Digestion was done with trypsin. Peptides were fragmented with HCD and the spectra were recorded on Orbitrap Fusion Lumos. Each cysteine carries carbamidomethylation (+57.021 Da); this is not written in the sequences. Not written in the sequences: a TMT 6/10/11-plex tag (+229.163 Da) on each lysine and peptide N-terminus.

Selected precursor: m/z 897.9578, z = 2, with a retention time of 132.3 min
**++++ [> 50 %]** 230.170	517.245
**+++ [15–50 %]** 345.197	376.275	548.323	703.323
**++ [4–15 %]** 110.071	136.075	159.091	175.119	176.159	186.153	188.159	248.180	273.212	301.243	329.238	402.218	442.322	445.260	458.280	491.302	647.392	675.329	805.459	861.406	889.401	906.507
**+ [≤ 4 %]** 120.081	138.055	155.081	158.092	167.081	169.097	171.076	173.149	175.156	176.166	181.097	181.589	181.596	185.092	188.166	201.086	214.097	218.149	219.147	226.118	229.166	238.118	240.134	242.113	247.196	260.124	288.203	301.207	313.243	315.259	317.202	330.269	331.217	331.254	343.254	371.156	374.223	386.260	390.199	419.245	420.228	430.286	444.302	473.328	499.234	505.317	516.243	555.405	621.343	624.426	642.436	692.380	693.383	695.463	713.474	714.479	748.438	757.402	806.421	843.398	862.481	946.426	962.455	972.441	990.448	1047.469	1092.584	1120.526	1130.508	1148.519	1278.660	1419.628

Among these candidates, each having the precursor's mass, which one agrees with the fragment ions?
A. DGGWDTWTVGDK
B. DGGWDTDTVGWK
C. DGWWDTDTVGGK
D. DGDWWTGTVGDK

D - DGDWWTGTVGDK.

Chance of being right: 99%
Fragment ions: 376.275 [y1+], 491.302 [y2+], 548.323 [y3+], 647.392 [y4+], 748.438 [y5+], 805.459 [y6+], 906.507 [y7+], 1092.584 [y8+], 1278.660 [y9+], 345.197 [b1+], 402.218 [b2+], 517.245 [b3+], 703.323 [b4+], 889.401 [b5+], 990.448 [b6+], 1047.469 [b7+], 1148.519 [b8+], 1419.628 [b11+], 499.234 [b3-H2O+], 972.441 [b6-H2O+], 1130.508 [b8-H2O+], 317.202 [a1+], 374.223 [a2+], 675.329 [a4+], 861.406 [a5+], 962.455 [a6+], 1120.526 [a8+], 242.113 [internal-TGT-H2O], 260.124 [internal-TGT], 159.091 [imm(W)], 230.170 [cleaved tag]